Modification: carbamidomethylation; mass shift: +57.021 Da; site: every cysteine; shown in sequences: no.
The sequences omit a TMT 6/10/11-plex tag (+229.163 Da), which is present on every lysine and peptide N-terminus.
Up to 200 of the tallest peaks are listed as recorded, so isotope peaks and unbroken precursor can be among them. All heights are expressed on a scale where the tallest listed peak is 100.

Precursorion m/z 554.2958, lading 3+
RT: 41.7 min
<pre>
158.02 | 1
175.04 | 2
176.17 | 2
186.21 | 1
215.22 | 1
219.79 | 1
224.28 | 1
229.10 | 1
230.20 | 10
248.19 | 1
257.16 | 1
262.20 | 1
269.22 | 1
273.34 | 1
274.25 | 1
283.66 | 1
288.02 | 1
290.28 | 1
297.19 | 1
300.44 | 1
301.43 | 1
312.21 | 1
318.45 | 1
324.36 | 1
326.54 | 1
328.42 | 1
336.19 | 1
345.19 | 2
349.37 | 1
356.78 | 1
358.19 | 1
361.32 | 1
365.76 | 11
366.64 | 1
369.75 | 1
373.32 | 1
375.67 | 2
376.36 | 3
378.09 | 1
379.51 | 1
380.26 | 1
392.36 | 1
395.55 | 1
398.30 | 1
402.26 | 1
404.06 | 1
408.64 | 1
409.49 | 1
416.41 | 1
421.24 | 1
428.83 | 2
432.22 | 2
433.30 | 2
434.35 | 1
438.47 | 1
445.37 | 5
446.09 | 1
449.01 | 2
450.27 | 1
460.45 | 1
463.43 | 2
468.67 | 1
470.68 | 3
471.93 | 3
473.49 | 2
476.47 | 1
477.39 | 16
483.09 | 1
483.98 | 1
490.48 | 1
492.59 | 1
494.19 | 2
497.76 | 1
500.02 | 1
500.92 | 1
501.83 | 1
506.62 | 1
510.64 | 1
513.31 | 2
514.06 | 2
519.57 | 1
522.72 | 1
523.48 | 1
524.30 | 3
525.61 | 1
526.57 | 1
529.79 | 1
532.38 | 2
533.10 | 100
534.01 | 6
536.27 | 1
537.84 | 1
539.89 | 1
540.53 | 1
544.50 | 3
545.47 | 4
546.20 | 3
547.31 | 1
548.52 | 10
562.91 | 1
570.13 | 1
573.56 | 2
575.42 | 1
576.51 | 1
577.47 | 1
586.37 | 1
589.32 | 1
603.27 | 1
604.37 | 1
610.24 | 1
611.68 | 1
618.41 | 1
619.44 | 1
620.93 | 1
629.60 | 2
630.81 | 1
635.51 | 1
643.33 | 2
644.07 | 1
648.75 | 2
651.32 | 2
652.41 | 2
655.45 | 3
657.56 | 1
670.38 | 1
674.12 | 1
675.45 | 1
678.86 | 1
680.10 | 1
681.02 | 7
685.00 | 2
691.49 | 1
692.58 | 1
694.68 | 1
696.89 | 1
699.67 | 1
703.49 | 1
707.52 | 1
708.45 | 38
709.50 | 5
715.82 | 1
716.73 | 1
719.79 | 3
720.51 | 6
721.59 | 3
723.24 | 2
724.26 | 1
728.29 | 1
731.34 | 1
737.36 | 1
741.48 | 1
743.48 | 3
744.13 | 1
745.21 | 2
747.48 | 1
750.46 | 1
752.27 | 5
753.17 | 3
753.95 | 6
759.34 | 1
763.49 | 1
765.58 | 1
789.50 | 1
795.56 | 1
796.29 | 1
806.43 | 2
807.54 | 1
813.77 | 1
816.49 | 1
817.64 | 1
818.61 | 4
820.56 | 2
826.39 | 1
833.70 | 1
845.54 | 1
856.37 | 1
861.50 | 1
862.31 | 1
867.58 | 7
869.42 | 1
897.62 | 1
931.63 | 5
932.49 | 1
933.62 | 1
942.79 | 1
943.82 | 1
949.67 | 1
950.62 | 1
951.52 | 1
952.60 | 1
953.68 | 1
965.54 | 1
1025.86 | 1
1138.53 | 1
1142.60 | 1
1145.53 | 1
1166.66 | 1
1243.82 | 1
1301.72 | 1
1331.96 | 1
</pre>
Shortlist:
1) ATAVM[+15.9949]PDGQFK + a sodium ion in place of a proton (+21.982 Da) (site open) (fairly confident)
From protein: Peroxiredoxin-1 (Prdx1, P35700)
Organism: Mus musculus
Precursor neutral mass: 1659.866 Da
Matched peaks:
376.36  y(1) +K
708.45  y(4) +GQF
471.93  y(6)²⁺ +PD[+21.9819]
545.47  y(7)²⁺ +M[+15.9949]
681.02  y(10)²⁺ +TAV
477.39  b(7)²⁺
643.33  b(10)²⁺ +GQF
445.37  a(3)
548.52  prec-H2O³⁺
709.50  y(4) isotope

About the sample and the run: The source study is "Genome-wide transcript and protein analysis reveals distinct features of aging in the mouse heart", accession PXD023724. Sample organism: Mus musculus. Whole hearts lysed in SDS buffer, reduced/alkylated, methanol/chloroform precipitated, Lys-C/trypsin digested, TMT 10-plex labelled, basic reversed-phase fractionated into 24 fractions, LC-MS/MS on Orbitrap Fusion. Sample conditions: strain: Diversity Outbred; material: heart; mixed in run: 10 mice of ages 6, 12 and 18 months, both sexes. Digest: trypsin. Data were collected with CID fragmentation on Orbitrap Fusion. Fragment tolerance: 0.5 m/z.